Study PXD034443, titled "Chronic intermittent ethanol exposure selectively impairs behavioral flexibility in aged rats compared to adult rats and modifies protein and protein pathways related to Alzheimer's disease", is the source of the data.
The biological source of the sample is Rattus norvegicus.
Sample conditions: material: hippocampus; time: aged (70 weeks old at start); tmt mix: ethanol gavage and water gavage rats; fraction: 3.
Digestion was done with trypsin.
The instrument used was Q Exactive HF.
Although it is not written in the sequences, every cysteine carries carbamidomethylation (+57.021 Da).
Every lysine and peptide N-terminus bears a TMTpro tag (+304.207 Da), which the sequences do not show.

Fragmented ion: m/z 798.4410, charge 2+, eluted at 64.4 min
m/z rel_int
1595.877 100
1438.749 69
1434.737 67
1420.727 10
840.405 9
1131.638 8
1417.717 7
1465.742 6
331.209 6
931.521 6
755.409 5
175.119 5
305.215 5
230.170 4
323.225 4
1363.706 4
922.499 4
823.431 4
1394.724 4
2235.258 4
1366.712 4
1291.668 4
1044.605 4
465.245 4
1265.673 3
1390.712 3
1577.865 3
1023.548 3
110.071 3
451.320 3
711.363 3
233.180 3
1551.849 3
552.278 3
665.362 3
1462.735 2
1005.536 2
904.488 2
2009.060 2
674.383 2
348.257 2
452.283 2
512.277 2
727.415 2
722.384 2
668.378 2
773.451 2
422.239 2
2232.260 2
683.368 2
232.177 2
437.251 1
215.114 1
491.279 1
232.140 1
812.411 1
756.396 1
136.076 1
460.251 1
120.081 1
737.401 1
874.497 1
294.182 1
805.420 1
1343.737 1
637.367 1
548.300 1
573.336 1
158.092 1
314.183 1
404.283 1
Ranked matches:
- CSLGTVTLEVGR | 0.99
Mods: only the fixed ones; Elemental formula: C61[13C]7H119N17[15N]2O22S; Precursor error: +0.1 ppm; Intensity explained: 41%; Cleavages seen: 11 of 11; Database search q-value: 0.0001; Observed mass: 1594.867 Da; Residues the ladder does not order: none
Assigned peaks: {"y1": 175.119, "y2": 232.140, "y3": 331.209, "y4": 460.251, "y5": 573.336, "y6": 674.383, "y7": 773.451, "y8": 874.497, "y9": 931.521, "y10": 1044.605, "y11": 1131.638, "b1": 465.245, "b2": 552.278, "b3": 665.362, "b4": 722.384, "b5": 823.431, "b6": 922.499, "b7": 1023.548, "b9": 1265.673, "y1-NH3": 158.092, "y2-NH3": 215.114, "y3-NH3": 314.183, "b5-H2O": 805.420, "b6-H2O": 904.488, "b7-H2O": 1005.536, "a1": 437.251, "a3": 637.367, "prec": 1595.877, "intact tag": 305.215}